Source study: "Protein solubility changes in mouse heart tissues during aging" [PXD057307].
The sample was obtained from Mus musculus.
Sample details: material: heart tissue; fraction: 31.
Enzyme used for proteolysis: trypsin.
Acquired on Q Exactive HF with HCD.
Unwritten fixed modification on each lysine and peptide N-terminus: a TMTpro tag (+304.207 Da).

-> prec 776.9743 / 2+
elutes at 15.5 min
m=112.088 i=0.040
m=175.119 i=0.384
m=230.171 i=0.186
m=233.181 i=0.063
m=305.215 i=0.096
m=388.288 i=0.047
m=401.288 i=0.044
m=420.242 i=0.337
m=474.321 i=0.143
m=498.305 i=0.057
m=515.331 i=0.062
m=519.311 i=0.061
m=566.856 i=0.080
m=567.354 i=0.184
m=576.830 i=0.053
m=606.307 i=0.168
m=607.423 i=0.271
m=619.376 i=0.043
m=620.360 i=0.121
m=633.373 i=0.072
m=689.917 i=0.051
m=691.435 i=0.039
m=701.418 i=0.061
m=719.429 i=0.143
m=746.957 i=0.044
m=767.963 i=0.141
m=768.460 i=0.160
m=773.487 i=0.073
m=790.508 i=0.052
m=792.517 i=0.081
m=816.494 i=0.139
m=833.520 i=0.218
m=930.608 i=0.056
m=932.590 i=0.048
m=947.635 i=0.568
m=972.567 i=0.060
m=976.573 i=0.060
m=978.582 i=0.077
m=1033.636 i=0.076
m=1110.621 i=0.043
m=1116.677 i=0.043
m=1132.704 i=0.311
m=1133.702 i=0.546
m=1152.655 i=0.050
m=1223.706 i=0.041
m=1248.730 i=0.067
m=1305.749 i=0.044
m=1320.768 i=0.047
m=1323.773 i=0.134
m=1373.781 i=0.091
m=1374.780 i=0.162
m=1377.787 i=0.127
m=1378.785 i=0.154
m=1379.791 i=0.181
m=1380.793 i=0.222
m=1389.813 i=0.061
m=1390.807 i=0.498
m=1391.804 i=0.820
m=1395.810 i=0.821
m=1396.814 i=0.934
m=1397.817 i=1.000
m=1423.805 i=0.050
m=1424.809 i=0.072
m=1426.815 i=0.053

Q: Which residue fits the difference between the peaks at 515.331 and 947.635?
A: A residue mass of 432.302, that of lysine (K) with a TMTpro tag, matches the observed gap of 432.304.

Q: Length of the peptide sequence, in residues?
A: A total of 8 residues.

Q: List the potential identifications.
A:
- DADKNIIR	secure

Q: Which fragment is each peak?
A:
112.088 immonium R-17
175.119 y1
305.215 intact tag
401.288 y3
420.242 b1
474.321 y5(2+)
498.305 y4-17
515.331 y4
567.354 y7(2+)
576.830 b5(2+)
606.307 b3
619.376 internal ADK
633.373 b6(2+)
689.917 b7(2+)
767.963 parent-18(2+)
768.460 parent-17(2+)
930.608 y5-17
947.635 y5
1116.677 y7-17
1133.702 y7
1152.655 b5

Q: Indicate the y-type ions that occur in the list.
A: y1, y3, y4, y5 and y7.

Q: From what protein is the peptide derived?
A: Isoleucine--tRNA ligase, cytoplasmic (Iars1, Q8BU30), residues 372 to 379.

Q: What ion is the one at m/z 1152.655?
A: The peak at m/z 1152.655 comes from b5, that is, the first 5 residues (DADKN), charge 1+.